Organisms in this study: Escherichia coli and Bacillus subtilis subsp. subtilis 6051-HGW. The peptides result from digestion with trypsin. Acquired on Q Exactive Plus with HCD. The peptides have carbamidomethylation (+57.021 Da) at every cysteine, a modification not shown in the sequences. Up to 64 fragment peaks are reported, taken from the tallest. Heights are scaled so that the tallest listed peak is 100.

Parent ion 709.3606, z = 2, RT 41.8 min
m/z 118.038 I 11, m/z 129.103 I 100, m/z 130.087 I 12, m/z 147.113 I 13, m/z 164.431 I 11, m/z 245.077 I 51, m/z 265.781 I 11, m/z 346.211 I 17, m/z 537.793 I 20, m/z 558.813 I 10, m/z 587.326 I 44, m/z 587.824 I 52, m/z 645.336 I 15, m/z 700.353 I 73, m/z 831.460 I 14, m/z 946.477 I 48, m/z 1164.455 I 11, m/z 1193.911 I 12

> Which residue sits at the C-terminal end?
Lysine, written K.

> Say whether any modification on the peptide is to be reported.
None to report.

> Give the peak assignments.
147.113 -> y1 +K; 346.211 -> y3 +AQ; 831.460 -> y7; 946.477 -> y8 +D; 537.793 -> y9^2+ +K; 587.326 -> y10^2+ +V; 245.077 -> b2 +ED; 129.103 -> y1-H2O; 130.087 -> y1-NH3; 700.353 -> precursor-H2O^2+; 587.824 -> y10^2+ isotope

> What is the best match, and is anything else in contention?
EDVKDELKDAQK, probability 99%

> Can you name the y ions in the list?
y1, y3, y7, y8, y9 and y10.

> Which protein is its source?
Uncharacterized protein YtxH (ytxH, P40780, Bacillus subtilis), residues 133 to 144.

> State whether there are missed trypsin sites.
Cleavage did not occur after K4 and K8; the total is 2.